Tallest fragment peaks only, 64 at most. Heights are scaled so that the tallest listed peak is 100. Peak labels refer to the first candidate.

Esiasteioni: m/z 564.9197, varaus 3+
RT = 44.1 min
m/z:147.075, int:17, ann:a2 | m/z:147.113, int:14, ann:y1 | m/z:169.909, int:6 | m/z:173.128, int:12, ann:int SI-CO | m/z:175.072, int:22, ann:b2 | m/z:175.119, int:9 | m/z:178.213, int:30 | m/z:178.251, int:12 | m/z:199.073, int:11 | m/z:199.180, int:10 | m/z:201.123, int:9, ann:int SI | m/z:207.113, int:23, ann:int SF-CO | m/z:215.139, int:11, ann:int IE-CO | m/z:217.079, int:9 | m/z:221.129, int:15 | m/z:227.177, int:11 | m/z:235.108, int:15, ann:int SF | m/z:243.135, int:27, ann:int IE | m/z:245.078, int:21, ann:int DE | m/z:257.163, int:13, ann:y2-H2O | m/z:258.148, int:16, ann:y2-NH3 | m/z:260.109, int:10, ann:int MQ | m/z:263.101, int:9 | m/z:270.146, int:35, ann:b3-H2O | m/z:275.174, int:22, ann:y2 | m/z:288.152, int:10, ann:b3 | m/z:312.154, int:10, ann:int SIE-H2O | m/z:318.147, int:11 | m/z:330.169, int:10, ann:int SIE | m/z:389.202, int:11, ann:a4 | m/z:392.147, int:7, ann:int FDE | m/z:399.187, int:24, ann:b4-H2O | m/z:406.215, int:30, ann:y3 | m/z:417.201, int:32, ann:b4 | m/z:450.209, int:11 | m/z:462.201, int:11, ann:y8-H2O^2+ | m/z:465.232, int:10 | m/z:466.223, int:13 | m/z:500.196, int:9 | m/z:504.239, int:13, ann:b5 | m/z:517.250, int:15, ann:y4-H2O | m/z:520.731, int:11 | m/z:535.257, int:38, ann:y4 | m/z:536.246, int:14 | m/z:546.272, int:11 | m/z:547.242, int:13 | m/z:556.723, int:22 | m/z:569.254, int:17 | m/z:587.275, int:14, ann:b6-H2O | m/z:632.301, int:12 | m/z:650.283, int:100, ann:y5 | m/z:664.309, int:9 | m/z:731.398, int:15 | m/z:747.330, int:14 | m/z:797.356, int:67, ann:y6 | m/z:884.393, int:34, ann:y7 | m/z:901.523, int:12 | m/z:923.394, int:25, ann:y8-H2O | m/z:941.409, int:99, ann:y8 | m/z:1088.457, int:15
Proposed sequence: SSIESTFGSFDEMQK (confidence 99%)
PTMs: none
Molecular formula: C72H109N17O28S
Error: +1.4 ppm
Matched intensity: 71%
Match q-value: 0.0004
Measured neutral mass: 1691.737 Da

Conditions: Sample: Pyropia haitanensis. Experimental condition: material: thalli; treatment: desiccation to 5% relative water content. The peptides come from proteins digested with trypsin. Fragmentation by HCD; spectra measured on Orbitrap Fusion Lumos.